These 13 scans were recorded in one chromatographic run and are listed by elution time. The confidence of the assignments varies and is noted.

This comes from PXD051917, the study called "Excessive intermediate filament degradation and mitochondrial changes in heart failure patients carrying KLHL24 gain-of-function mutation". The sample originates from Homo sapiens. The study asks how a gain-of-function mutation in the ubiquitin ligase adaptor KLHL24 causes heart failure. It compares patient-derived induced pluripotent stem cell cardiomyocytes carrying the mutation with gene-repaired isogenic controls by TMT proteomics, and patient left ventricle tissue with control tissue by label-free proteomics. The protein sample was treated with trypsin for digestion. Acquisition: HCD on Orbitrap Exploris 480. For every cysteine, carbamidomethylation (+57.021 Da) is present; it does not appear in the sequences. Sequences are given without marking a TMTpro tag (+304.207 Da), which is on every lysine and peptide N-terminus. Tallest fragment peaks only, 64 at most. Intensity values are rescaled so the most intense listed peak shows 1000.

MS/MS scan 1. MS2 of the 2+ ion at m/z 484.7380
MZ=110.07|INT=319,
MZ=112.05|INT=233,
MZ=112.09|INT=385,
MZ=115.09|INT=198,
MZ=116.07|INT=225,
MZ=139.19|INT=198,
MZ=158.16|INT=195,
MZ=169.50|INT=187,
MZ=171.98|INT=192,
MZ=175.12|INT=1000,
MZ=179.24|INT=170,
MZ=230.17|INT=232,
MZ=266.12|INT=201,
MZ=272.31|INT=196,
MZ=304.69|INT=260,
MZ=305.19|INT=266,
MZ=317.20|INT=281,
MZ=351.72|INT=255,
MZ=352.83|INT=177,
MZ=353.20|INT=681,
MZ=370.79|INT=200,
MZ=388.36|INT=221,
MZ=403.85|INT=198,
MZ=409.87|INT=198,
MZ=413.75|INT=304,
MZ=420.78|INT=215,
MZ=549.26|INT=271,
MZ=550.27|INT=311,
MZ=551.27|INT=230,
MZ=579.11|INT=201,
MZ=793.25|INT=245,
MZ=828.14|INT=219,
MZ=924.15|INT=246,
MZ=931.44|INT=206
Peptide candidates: no peptide assigned
Neutral mass: 967.461 Da

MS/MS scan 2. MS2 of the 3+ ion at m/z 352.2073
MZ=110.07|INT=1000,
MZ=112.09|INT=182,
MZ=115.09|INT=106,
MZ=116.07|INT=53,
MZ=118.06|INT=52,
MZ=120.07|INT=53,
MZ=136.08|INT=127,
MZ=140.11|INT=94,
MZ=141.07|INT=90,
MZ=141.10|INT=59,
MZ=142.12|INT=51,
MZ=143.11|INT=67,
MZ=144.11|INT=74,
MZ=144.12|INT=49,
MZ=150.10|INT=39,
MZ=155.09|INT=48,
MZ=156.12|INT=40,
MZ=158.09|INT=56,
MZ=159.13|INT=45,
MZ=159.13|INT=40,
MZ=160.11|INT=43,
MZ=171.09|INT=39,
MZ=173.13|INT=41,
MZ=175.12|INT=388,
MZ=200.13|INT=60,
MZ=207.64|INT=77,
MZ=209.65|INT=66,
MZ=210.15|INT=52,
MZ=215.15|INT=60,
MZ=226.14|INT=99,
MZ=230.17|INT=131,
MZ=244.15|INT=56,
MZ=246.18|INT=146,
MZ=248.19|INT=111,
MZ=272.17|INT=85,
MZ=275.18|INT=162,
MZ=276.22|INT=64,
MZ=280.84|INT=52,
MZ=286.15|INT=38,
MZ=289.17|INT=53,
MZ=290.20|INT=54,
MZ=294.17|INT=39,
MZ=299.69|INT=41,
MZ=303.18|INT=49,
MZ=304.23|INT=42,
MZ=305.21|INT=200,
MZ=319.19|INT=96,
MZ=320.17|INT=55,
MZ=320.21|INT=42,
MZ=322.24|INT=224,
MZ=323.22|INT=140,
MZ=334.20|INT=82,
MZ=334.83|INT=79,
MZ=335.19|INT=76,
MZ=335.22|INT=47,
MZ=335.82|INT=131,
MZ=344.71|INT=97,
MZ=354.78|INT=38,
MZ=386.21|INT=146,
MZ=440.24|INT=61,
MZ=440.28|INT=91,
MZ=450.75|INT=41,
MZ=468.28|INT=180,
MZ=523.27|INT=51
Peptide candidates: no reliable match
Neutral mass: 1053.600 Da

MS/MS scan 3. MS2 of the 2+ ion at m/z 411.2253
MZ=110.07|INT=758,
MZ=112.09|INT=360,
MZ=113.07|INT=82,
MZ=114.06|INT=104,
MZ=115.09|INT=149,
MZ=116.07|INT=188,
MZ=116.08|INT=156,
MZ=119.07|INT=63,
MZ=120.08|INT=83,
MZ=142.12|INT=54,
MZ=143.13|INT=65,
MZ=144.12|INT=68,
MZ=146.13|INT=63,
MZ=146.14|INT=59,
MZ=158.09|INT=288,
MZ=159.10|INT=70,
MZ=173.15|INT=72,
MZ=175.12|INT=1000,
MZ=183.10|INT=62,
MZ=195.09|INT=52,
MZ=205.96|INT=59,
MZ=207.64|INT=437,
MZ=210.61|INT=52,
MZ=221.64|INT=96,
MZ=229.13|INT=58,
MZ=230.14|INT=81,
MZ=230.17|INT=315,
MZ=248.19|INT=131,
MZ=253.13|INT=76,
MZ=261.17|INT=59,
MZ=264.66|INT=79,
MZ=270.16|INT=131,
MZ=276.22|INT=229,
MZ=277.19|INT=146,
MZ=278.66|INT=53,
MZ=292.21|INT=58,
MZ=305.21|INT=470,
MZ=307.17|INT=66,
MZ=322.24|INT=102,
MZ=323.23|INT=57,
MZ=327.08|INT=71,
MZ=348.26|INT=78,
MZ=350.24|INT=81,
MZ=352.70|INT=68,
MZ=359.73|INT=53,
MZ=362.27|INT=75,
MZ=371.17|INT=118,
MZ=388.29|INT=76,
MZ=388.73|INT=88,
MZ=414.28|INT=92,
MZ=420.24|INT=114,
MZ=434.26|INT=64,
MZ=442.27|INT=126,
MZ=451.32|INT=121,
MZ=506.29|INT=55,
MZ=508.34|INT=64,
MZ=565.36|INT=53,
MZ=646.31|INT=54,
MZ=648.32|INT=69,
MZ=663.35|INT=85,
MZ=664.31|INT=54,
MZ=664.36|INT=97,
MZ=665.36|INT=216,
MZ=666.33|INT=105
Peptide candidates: no reliable match
Neutral mass: 820.436 Da

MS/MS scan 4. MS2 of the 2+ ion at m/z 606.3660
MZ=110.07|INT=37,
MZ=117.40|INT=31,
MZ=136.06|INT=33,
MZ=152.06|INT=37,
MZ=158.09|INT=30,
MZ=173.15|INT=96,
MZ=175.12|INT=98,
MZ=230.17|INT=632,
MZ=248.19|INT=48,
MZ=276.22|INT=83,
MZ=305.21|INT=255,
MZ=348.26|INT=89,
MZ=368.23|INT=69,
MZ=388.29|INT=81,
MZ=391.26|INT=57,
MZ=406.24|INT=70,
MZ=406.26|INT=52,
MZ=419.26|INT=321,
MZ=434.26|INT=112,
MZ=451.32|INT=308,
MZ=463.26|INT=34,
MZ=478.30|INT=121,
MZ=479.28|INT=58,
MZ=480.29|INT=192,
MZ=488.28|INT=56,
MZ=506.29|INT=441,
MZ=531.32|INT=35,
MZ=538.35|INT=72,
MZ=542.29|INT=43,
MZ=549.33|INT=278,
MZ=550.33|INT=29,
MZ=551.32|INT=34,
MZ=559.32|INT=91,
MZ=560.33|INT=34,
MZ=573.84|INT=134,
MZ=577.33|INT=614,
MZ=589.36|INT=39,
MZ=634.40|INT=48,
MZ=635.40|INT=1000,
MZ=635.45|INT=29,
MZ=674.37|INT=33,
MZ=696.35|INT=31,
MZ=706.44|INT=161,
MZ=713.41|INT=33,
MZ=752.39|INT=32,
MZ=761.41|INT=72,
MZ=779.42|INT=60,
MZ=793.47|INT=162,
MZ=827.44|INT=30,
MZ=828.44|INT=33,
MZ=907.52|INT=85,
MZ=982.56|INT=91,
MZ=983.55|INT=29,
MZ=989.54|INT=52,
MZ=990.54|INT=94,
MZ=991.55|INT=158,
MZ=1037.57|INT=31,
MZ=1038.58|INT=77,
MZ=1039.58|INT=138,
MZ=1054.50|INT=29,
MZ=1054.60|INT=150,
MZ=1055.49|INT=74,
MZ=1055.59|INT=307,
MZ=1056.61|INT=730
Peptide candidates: unidentified
Neutral mass: 1210.717 Da

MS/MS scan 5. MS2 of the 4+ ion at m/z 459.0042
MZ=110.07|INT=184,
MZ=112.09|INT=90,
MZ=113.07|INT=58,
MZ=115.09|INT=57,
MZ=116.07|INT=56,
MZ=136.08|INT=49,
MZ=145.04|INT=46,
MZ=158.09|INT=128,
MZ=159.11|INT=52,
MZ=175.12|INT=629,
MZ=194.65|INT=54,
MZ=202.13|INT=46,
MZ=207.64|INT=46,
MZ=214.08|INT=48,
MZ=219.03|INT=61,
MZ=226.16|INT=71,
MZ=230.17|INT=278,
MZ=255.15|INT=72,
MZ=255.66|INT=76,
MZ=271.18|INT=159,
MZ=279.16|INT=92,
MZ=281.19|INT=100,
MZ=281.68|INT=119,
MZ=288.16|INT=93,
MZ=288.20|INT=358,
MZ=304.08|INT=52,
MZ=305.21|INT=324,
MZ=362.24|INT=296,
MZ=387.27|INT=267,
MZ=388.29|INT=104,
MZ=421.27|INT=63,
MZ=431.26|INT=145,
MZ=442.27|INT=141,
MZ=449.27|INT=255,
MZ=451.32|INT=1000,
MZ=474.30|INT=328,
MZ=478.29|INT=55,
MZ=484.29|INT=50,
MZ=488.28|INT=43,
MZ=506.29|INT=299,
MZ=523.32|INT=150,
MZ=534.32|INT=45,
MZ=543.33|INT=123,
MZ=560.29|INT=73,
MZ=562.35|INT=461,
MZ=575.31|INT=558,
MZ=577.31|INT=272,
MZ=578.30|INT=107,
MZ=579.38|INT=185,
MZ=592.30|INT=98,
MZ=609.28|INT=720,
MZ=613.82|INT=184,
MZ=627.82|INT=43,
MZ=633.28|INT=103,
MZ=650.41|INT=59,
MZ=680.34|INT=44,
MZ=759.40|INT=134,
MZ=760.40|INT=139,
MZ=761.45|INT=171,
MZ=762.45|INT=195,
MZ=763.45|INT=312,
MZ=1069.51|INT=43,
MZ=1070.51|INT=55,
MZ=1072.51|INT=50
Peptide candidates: none found
Neutral mass: 1831.988 Da

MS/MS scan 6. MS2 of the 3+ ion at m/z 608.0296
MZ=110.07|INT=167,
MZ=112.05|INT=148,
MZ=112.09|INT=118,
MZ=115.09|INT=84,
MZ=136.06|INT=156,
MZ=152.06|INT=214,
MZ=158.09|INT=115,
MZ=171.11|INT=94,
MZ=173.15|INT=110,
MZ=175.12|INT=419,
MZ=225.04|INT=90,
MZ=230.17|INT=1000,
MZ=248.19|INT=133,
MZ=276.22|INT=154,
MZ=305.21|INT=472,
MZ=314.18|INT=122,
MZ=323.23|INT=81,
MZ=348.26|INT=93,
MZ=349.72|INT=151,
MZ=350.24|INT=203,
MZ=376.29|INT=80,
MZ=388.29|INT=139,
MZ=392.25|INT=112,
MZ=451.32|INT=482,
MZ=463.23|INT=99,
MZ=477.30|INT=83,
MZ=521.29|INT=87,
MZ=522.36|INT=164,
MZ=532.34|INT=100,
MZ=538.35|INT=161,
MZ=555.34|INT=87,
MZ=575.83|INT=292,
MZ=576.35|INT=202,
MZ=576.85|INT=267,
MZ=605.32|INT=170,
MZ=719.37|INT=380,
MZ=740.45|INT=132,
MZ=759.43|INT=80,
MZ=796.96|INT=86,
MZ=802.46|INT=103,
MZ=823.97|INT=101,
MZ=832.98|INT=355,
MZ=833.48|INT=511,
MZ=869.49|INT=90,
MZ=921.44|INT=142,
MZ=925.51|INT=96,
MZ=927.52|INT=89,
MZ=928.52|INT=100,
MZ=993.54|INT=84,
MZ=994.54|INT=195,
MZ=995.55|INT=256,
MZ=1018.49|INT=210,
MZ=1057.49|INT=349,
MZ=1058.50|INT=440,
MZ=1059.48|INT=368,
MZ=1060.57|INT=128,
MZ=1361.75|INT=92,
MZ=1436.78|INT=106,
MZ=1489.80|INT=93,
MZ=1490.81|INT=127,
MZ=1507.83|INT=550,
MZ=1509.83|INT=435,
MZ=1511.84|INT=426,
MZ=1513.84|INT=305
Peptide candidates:
  SEKETTSK | strong
From protein: YY1-associated factor 2 (YAF2, Q8IY57); Neutral mass: 1821.067 Da
Assigned peaks: 305.21: cleaved tag | 392.25: b1 | 451.32: y1 | 477.30: b3^2+ | 521.29: b2 | 538.35: y2 | 740.45: y4 | 869.49: y5

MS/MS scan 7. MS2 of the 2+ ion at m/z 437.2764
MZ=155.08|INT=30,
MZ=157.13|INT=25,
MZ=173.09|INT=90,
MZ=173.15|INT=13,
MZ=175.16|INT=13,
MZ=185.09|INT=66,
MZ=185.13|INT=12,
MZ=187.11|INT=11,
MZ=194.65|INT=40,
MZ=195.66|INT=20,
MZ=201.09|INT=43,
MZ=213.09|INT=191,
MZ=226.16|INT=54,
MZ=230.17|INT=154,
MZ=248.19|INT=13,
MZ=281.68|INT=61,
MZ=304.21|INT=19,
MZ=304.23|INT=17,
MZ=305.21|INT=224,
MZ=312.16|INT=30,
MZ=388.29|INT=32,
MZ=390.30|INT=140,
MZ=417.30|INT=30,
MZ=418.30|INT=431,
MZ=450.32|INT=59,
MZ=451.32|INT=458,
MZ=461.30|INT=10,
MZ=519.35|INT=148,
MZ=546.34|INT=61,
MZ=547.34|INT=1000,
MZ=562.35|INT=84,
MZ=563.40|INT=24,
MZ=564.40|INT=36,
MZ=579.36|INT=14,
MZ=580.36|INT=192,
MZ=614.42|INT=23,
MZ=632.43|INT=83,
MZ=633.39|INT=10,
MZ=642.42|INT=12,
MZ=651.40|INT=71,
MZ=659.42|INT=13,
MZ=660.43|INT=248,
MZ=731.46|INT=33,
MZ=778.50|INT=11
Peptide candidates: no peptide assigned
Neutral mass: 872.538 Da

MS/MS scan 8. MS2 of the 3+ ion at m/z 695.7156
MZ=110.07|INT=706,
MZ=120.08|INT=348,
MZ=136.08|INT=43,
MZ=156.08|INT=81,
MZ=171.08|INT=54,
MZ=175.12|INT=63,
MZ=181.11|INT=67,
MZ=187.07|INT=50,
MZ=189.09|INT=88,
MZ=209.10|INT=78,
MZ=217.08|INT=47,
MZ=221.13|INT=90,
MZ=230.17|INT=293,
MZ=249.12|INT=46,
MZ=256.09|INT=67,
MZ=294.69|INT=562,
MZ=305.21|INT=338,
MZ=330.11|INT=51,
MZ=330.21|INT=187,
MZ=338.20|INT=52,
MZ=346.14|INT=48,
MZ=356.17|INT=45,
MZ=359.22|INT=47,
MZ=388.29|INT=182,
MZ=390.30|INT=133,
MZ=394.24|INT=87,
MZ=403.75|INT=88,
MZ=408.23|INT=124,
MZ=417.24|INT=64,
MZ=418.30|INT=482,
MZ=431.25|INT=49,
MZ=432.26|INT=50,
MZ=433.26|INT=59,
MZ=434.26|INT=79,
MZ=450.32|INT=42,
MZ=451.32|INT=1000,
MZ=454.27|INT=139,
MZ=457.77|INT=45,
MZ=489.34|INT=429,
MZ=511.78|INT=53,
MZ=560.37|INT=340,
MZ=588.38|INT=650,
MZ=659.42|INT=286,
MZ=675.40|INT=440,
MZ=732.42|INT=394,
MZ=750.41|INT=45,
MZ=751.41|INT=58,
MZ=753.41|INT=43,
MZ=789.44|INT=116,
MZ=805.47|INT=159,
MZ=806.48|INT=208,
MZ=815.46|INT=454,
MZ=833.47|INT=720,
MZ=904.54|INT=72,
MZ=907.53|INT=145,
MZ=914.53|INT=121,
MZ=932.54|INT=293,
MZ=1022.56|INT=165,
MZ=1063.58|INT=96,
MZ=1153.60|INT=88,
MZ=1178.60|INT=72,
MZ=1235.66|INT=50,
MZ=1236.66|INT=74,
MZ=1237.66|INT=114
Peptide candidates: none found
Neutral mass: 2084.125 Da

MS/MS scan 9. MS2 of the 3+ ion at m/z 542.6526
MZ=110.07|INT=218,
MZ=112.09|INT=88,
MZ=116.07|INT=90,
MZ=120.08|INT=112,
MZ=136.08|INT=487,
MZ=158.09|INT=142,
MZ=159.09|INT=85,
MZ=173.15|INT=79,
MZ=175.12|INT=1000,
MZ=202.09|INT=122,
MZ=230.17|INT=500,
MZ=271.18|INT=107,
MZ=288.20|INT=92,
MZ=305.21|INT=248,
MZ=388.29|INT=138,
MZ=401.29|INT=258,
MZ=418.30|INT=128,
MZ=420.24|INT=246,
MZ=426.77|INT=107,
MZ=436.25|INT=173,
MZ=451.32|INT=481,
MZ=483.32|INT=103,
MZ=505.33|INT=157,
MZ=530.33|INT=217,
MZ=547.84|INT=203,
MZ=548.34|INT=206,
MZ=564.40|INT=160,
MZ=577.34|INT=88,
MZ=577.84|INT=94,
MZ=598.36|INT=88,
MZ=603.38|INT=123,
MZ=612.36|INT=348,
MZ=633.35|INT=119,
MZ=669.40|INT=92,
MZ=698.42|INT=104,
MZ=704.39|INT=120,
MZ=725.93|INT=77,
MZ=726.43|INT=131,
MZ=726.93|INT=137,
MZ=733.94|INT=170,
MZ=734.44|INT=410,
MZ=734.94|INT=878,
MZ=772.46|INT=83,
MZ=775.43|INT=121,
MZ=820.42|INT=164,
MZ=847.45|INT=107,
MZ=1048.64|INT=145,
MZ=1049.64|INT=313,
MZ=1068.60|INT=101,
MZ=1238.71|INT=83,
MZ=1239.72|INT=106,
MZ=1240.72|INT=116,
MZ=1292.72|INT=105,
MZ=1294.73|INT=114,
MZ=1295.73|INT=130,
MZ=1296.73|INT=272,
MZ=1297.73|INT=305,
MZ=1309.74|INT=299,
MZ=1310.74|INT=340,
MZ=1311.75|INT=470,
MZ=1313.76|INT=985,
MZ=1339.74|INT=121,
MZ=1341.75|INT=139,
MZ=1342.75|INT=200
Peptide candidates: no reliable match
Neutral mass: 1624.936 Da

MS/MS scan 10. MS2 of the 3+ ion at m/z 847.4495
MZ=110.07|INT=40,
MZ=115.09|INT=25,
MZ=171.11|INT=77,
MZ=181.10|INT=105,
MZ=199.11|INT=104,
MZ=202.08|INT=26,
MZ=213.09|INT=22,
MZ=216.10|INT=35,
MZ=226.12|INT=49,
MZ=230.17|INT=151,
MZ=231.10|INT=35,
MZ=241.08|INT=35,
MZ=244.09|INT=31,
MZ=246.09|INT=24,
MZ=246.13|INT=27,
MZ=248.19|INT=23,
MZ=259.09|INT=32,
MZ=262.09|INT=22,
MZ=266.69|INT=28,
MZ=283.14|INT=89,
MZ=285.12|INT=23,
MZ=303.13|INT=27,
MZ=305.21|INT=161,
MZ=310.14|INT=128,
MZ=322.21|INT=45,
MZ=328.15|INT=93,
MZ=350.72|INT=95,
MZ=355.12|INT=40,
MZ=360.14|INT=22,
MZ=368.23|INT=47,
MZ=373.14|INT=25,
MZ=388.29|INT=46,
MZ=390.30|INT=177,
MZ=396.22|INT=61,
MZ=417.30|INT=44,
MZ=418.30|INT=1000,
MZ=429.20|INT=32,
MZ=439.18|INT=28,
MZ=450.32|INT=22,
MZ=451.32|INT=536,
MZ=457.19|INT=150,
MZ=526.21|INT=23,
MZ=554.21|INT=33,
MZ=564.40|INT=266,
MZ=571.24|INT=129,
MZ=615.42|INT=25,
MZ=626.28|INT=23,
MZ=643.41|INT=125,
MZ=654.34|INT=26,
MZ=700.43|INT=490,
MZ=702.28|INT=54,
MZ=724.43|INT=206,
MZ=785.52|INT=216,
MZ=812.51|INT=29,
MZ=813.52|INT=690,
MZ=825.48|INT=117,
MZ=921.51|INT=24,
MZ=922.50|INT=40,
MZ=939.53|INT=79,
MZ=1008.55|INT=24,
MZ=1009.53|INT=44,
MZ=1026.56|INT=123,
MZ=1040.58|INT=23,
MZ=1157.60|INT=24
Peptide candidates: no reliable match
Neutral mass: 2539.327 Da

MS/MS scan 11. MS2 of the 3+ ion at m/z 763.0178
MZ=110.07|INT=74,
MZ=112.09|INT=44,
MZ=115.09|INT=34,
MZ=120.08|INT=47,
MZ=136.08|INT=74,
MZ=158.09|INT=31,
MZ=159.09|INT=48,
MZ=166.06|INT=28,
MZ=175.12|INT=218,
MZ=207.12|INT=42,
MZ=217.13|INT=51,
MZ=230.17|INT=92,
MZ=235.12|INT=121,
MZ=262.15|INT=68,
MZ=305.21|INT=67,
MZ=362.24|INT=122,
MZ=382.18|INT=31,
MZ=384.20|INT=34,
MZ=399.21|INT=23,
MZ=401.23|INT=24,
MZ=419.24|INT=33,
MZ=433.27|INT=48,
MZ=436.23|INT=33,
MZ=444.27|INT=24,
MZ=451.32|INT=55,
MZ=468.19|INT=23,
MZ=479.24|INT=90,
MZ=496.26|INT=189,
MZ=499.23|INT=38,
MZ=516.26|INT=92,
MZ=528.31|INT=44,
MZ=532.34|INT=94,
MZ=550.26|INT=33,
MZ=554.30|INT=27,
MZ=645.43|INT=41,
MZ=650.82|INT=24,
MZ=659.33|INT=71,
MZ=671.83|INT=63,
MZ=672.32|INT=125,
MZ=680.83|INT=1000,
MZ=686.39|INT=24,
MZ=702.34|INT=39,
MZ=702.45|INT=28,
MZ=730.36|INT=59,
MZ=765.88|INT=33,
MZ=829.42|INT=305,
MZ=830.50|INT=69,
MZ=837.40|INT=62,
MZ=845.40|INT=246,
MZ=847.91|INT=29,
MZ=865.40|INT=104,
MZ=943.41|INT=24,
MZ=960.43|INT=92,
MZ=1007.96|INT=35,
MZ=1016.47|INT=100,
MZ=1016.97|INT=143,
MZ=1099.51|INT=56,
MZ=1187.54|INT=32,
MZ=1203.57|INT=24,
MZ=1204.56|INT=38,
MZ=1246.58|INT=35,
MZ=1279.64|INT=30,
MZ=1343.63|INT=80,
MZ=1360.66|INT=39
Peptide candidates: unassigned
Neutral mass: 2286.032 Da

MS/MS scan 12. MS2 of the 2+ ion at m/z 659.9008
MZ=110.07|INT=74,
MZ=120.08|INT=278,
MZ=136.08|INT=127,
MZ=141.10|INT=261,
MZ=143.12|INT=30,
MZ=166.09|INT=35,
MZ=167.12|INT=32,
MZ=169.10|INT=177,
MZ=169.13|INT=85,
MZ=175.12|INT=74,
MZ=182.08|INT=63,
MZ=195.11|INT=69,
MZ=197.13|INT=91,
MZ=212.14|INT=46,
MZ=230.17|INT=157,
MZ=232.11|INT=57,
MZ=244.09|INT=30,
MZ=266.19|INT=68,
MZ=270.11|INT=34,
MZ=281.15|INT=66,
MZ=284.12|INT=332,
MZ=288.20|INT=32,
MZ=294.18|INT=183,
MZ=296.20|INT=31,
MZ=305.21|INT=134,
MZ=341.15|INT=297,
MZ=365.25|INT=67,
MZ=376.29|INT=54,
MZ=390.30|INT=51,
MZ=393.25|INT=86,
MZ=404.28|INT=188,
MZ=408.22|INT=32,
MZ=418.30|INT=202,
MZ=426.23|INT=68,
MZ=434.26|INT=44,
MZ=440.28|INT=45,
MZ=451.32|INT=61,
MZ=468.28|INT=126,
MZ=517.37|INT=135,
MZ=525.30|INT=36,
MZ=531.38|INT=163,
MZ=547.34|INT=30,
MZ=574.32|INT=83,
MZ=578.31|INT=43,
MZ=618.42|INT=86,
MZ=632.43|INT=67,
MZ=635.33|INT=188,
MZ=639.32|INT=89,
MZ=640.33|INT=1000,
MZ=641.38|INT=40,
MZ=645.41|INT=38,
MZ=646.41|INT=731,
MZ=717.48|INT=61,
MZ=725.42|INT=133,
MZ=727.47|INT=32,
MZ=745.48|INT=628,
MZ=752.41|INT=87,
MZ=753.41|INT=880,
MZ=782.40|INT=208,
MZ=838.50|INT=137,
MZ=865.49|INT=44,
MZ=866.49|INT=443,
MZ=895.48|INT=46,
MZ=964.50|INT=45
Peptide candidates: no peptide assigned
Neutral mass: 1317.787 Da

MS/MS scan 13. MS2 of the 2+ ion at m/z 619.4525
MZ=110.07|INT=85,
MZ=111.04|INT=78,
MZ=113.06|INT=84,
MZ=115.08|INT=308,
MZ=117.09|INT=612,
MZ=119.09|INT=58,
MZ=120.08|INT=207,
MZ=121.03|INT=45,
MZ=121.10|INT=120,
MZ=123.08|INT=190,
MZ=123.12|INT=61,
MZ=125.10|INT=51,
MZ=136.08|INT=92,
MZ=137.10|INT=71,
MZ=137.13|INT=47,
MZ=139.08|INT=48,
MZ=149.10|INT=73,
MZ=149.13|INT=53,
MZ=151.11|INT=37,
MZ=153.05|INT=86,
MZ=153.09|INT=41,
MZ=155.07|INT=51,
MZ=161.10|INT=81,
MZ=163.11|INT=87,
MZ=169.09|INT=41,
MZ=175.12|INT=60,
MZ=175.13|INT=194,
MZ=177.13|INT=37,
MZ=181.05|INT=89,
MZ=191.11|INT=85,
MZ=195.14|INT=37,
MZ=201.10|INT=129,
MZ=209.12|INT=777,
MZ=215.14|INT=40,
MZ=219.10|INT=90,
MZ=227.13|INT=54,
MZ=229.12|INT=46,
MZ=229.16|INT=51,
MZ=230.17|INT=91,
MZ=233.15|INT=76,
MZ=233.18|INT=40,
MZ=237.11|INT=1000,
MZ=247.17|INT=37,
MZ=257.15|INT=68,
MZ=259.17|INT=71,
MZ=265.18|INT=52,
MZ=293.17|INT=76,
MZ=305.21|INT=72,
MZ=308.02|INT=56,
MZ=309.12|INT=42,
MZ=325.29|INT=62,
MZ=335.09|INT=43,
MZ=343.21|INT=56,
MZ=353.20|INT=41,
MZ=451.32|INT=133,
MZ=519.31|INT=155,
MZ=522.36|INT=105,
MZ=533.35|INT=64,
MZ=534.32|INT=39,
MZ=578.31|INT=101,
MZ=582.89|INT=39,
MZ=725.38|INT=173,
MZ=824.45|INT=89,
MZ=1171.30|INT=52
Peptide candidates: none found
Neutral mass: 1236.890 Da